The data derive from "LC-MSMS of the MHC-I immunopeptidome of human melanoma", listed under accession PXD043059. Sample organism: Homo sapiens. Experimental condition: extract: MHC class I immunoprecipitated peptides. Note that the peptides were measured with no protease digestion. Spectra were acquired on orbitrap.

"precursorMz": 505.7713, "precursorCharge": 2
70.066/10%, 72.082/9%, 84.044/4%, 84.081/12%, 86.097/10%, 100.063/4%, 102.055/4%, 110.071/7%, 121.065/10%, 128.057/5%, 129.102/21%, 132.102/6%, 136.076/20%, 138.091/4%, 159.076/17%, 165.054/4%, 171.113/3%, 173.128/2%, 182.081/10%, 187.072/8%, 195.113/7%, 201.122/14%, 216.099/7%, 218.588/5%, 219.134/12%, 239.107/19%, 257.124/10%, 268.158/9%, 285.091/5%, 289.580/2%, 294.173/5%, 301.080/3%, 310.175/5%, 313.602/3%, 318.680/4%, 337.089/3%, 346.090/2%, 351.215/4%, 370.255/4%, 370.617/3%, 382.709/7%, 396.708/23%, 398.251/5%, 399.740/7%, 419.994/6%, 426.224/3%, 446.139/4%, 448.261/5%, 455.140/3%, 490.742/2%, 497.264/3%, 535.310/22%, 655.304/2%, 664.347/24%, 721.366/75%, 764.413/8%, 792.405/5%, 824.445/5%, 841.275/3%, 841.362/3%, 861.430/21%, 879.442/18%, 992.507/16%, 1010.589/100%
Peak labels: imm E-H2O 84.044, imm L/I 86.097, imm E 102.055, imm H 110.071, y1 132.102, y2-H2O 201.122, GAS internal 216.099, y2 219.134, b4²⁺ 268.158, a3 370.255, b7²⁺ 396.708, b3 398.251, precursor-NH3²⁺ 497.264, b4 535.310, b5 664.347, b6 721.366, a7 764.413, b7 792.405, b8-H2O 861.430, b8 879.442
Peptide matches:
#1 RQIHEGASL [near certain, 99%]
Chemical formula: C42H71N15O14
Calculated monoisotopic mass: 1009.5305 Da
Precursor error: -2.4 ppm
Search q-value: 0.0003
Species: Homo sapiens
Residues the ladder does not order: R1-I3